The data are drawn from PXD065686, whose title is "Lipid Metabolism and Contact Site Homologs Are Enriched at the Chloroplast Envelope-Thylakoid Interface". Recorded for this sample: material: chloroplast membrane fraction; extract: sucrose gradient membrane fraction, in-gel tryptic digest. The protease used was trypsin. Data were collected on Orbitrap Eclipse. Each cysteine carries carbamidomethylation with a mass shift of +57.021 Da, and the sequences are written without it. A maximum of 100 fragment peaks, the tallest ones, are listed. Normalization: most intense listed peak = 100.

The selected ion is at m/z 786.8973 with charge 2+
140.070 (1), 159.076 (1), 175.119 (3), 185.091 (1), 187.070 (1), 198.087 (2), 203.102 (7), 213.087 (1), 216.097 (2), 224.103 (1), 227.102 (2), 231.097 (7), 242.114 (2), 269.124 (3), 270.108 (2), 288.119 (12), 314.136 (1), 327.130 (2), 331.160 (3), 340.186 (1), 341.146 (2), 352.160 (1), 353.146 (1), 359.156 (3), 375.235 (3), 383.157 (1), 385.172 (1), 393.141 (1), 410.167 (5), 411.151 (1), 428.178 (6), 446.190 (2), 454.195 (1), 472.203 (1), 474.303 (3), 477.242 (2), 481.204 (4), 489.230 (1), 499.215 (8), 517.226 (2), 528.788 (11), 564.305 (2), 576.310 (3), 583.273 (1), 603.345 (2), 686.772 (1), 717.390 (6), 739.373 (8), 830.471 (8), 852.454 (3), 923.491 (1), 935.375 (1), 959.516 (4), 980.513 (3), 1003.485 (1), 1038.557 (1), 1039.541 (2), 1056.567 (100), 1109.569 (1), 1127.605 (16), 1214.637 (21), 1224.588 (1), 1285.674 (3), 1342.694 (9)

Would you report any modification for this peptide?
Negative.

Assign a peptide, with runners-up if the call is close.
TEGASAPELNEVTVR
Confidence: almost certain
Competing matches: n/a

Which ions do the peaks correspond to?
159.08 internal AS, 175.12 y1+, 187.07 internal EG, 198.09 internal GAS-H2O, 203.10 a2+, 213.09 b2-H2O+, 216.10 internal GAS, 227.10 internal PE, 231.10 b2+, 270.11 b3-H2O+, 288.12 b3+, 331.16 a4+, 340.19 internal PEL, 341.15 b4-H2O+, 359.16 b4+, 375.24 y3+, 385.17 internal SAPE, 428.18 b5-H2O+, 446.19 b5+, 474.30 y4+, 489.23 a6+, 499.22 b6-H2O+, 517.23 b6+, 528.79 y9++, 564.31 y10++, 583.27 internal PELNE, 603.35 y5+, 717.39 y6+, 830.47 y7+, 959.52 y8+, 1038.56 y9-H2O+, 1039.54 y9-NH3+, 1056.57 y9+, 1127.61 y10+, 1214.64 y11+, 1285.67 y12+, 1342.69 y13+
Likely also present: ATDDKGAEM[+15.9949]VTDEGAIYVTSNR (3+, m/z 787.03): 477.24 y4+, 576.31 y5+, 739.37 y6+, 852.45 y7+, 923.49 y8+, 935.38 b9+, 980.51 y9+, 1224.59 y11+